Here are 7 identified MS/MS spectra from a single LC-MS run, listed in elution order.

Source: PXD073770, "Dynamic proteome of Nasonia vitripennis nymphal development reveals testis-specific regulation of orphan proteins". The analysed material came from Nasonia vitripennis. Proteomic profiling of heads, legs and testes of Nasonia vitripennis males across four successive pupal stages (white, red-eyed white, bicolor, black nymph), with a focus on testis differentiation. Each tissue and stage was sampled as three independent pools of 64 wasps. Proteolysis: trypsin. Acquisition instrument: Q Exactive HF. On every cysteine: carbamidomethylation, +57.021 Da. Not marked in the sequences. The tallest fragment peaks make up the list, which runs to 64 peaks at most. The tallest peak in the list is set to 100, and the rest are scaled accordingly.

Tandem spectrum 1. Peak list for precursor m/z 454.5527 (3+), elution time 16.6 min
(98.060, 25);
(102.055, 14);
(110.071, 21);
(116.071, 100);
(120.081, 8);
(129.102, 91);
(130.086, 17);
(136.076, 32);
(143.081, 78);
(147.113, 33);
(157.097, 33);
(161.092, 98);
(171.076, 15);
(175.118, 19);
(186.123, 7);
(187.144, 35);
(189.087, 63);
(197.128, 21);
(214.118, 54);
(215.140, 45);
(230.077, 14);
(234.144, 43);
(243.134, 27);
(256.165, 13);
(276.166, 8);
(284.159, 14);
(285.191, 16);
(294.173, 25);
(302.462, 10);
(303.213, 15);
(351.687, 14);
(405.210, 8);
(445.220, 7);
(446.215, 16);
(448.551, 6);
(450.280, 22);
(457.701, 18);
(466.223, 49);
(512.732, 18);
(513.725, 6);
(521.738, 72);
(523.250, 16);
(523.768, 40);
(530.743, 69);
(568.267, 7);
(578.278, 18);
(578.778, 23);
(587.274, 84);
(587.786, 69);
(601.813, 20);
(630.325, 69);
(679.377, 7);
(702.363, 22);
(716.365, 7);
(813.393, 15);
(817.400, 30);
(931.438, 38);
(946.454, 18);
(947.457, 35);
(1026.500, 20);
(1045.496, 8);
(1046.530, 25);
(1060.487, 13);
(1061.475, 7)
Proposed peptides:
- STLENDDHFRK [99%]
Formula: C57H88N18O21
Ions assigned:
| m/z | ion |
|---|---|
| 102.055 | imm E |
| 110.071 | imm H |
| 120.081 | imm F |
| 129.102 | y1-H2O |
| 130.086 | y1-NH3 |
| 147.113 | y1 |
| 161.092 | a2 |
| 171.076 | b2-H2O |
| 189.087 | b2 |
| 284.159 | b3-H2O |
| 294.173 | y4 2+ |
| 303.213 | y2 |
| 351.687 | y5 2+ |
| 448.551 | prec-H2O 3+ |
| 450.280 | y3 |
| 466.223 | y7 2+ |
| 521.738 | y8-H2O 2+ |
| 530.743 | y8 2+ |
| 578.278 | y9-H2O 2+ |
| 578.778 | y9-NH3 2+ |
| 702.363 | y5 |
| 817.400 | y6 |
| 931.438 | y7 |
| 1060.487 | y8 |

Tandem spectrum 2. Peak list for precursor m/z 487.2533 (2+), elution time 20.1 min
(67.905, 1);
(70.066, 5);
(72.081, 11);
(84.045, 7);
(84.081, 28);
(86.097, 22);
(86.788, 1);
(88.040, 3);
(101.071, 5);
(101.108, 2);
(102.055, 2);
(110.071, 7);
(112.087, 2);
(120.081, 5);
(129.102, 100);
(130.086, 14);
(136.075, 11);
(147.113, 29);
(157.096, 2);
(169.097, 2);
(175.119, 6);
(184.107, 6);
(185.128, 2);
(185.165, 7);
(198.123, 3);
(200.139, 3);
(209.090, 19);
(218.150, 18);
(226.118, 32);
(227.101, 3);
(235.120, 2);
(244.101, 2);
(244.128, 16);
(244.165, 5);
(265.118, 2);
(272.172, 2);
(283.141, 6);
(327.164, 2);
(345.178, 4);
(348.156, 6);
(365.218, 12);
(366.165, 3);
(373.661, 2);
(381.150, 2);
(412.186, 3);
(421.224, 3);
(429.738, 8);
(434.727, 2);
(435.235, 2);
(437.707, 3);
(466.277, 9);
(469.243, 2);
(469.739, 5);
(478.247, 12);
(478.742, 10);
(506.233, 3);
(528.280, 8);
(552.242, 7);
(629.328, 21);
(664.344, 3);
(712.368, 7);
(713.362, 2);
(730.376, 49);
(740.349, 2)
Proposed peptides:
- DKTTYFAK [99%]
Formula: C45H68N10O14 | Protein match: Annexin (100113566, A0A7M7ITC4)
Ions assigned:
| m/z | ion |
|---|---|
| 84.081 | imm K-NH3 |
| 88.040 | a1 |
| 101.108 | imm K |
| 120.081 | imm F |
| 129.102 | y1-H2O |
| 130.086 | y1-NH3 |
| 136.075 | imm Y |
| 147.113 | y1 |
| 200.139 | y2-H2O |
| 218.150 | y2 |
| 226.118 | b2-H2O |
| 227.101 | b2-NH3 |
| 244.128 | b2 |
| 265.118 | int. TY |
| 327.164 | b3-H2O |
| 345.178 | b3 |
| 348.156 | int. TTY-H2O |
| 365.218 | y3 |
| 366.165 | int. TTY |
| 412.186 | int. TYF |
| 421.224 | y7-NH3 2+ |
| 429.738 | y7 2+ |
| 478.247 | prec-H2O 2+ |
| 478.742 | prec-NH3 2+ |
| 528.280 | y4 |
| 629.328 | y5 |
| 712.368 | y6-H2O |
| 730.376 | y6 |

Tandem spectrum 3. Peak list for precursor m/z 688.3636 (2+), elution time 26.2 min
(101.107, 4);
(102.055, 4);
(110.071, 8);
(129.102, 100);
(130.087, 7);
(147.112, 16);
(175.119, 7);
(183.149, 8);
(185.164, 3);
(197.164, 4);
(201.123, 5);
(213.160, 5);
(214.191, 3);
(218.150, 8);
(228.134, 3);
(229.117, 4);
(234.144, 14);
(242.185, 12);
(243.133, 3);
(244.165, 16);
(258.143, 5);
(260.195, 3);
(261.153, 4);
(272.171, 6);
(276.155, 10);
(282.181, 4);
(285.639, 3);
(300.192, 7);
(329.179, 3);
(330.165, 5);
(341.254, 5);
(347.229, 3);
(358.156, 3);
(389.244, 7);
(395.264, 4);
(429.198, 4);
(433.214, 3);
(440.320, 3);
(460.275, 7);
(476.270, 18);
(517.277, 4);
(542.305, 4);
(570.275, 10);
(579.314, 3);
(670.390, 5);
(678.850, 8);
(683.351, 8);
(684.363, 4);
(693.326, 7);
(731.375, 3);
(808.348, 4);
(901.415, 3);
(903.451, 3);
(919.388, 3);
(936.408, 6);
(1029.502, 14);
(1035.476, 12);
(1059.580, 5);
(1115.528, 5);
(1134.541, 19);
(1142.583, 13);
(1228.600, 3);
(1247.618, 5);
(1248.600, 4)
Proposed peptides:
- KIVVQDCGEIKS [99%]
Formula: C58H102N16O20S | Protein match: Peptidyl-prolyl cis-trans isomerase (100121594, A0A7M7G6B9)
Ions assigned:
| m/z | ion |
|---|---|
| 101.107 | a1 |
| 102.055 | imm E |
| 214.191 | a2 |
| 234.144 | y2 |
| 242.185 | b2 |
| 341.254 | b3 |
| 347.229 | y3 |
| 440.320 | b4 |
| 476.270 | y4 |
| 693.326 | y6 |
| 808.348 | y7 |
| 919.388 | y8-NH3 |
| 936.408 | y8 |
| 1029.502 | b9 |
| 1035.476 | y9 |
| 1134.541 | y10 |
| 1142.583 | b10 |
| 1247.618 | y11 |

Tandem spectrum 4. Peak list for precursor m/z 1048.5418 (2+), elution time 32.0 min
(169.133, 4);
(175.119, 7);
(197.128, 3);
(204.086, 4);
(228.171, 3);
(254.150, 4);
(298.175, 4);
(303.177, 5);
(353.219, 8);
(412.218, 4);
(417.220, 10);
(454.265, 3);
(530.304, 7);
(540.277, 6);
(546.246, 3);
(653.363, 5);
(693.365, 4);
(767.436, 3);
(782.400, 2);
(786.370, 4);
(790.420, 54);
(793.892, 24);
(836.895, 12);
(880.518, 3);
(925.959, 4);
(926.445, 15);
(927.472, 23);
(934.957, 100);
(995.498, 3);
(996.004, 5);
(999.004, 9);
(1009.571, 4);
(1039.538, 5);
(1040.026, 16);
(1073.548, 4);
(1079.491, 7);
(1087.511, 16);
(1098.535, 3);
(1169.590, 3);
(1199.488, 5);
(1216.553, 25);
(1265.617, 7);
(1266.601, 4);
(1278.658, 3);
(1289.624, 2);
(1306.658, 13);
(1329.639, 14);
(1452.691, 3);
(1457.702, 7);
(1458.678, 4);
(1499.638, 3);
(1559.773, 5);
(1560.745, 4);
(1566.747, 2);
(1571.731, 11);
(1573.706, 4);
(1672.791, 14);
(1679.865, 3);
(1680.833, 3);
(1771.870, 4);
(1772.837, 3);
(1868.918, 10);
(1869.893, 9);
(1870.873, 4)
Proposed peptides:
- VKPVTNQIECHPYLNQR [99%]
Formula: C91H146N28O27S | Protein match: NADP-dependent oxidoreductase domain-containing protein (A0A7M6UVA9)
Ions assigned:
| m/z | ion |
|---|---|
| 169.133 | int. PV-CO |
| 175.119 | y1 |
| 197.128 | int. PV |
| 228.171 | b2 |
| 298.175 | int. PVT |
| 303.177 | y2 |
| 412.218 | int. PVTN |
| 417.220 | y3 |
| 530.304 | y4 |
| 540.277 | int. PVTNQ |
| 653.363 | int. PVTNQI |
| 693.365 | y5 |
| 767.436 | b7 |
| 786.370 | y12 2+ |
| 790.420 | y6 |
| 836.895 | y13 2+ |
| 880.518 | b8 |
| 925.959 | y15-H2O 2+ |
| 926.445 | y15-NH3 2+ |
| 927.472 | y7 |
| 934.957 | y15 2+ |
| 999.004 | y16 2+ |
| 1009.571 | b9 |
| 1039.538 | prec-H2O 2+ |
| 1040.026 | prec-NH3 2+ |
| 1087.511 | y8 |
| 1169.590 | b10 |
| 1216.553 | y9 |
| 1278.658 | a11 |
| 1289.624 | b11-NH3 |
| 1306.658 | b11 |
| 1329.639 | y10 |
| 1457.702 | y11 |
| 1566.747 | b13 |
| 1571.731 | y12 |
| 1672.791 | y13 |
| 1679.865 | b14 |
| 1771.870 | y14 |
| 1868.918 | y15 |

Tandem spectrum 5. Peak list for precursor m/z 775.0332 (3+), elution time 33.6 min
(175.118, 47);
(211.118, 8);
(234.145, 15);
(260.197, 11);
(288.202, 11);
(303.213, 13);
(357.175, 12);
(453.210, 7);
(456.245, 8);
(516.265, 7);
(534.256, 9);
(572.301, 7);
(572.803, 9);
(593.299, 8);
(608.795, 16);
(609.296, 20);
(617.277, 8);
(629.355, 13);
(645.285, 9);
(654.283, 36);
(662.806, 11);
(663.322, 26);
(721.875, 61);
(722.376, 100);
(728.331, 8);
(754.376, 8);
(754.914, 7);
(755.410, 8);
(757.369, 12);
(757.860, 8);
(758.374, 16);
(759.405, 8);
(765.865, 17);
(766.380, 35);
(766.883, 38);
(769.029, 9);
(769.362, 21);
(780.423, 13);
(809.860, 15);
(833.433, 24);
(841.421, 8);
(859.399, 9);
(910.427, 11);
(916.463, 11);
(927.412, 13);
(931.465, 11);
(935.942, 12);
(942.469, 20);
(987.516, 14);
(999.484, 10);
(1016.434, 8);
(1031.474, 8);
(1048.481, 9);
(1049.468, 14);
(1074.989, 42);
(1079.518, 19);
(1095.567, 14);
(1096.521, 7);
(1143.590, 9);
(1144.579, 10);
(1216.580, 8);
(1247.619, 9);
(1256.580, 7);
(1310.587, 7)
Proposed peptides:
- ARLENAQSEQESLREEYDR [90%]
Formula: C94H151N31O38 | Protein match: Trichohyalin (100123358, A0A7M7IVG6)
Ions assigned:
| m/z | ion |
|---|---|
| 175.118 | y1 |
| 211.118 | b2-NH3 |
| 357.175 | int. LEN |
| 453.210 | y3 |
| 534.256 | y8 2+ |
| 662.806 | y10 2+ |
| 766.380 | b7-NH3 |
| 769.029 | prec-H2O 3+ |
| 769.362 | prec-NH3 3+ |
| 927.412 | y15 2+ |
| 935.942 | b16 2+ |
| 999.484 | b9 |
| 1048.481 | y17 2+ |
| 1074.989 | b18 2+ |
| 1256.580 | b11 |

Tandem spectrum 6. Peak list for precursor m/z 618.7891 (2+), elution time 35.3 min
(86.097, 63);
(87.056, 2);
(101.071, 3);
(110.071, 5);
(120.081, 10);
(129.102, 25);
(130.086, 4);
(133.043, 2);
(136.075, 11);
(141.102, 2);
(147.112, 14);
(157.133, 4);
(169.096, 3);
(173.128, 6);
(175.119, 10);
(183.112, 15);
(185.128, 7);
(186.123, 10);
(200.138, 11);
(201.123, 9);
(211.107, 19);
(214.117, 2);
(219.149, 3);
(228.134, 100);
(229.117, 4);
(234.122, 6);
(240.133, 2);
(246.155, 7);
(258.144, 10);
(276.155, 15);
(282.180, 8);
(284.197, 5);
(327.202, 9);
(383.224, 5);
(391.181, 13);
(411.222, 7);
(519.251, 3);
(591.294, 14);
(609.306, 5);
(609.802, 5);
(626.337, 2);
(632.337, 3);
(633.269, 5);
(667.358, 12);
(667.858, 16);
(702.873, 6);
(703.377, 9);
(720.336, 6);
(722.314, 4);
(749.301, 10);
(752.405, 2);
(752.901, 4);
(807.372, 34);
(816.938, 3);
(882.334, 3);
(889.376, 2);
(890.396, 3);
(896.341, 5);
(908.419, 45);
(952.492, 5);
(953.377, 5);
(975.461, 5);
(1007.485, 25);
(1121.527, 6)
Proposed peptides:
- LAVACDDGM[Oxidation]IR [90%]
Formula: C49H85N15O18S2
Ions assigned:
| m/z | ion |
|---|---|
| 86.097 | imm L/I |
| 133.043 | imm C(cam) |
| 157.133 | a2 |
| 175.119 | y1 |
| 185.128 | b2 |
| 284.197 | b3 |
| 722.314 | y6 |
| 882.334 | y7 |
| 889.376 | y8-CH4SO |
| 953.377 | y8 |

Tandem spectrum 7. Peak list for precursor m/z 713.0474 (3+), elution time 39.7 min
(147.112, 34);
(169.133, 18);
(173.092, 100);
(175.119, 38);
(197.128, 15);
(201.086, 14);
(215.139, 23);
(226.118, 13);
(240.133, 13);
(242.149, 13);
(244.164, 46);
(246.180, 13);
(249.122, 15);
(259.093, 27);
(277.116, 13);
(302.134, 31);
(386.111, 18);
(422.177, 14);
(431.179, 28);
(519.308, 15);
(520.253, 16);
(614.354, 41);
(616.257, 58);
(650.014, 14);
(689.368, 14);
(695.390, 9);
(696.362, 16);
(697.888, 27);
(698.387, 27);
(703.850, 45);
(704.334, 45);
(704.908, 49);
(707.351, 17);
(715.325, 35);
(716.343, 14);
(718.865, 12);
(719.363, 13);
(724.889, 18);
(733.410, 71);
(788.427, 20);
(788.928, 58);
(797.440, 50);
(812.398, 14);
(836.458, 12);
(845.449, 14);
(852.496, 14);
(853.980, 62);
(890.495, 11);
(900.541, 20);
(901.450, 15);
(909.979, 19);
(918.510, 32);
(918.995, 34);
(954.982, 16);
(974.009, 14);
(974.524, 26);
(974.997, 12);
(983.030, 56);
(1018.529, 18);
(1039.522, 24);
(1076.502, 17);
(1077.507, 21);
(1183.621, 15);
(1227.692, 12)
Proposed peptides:
- TAEELQAAEDKVNHLNKVK [99%]
Formula: C91H153N27O32
Ions assigned:
| m/z | ion |
|---|---|
| 147.112 | y1 |
| 173.092 | b2 |
| 201.086 | int. AE |
| 242.149 | int. LQ |
| 246.180 | y2 |
| 259.093 | int. EE |
| 302.134 | b3 |
| 431.179 | b4 |
| 689.368 | y12-NH3 2+ |
| 697.888 | y12 2+ |
| 698.387 | y12 2+ isotope |
| 724.889 | y13-NH3 2+ |
| 733.410 | y13 2+ |
| 788.427 | y14-H2O 2+ |
| 788.928 | y14-NH3 2+ |
| 797.440 | y14 2+ |
| 852.496 | y7 |
| 853.980 | y15 2+ |
| 909.979 | y16-NH3 2+ |
| 918.510 | y16 2+ |
| 974.009 | y17-H2O 2+ |
| 983.030 | y17 2+ |
| 1018.529 | y18 2+ |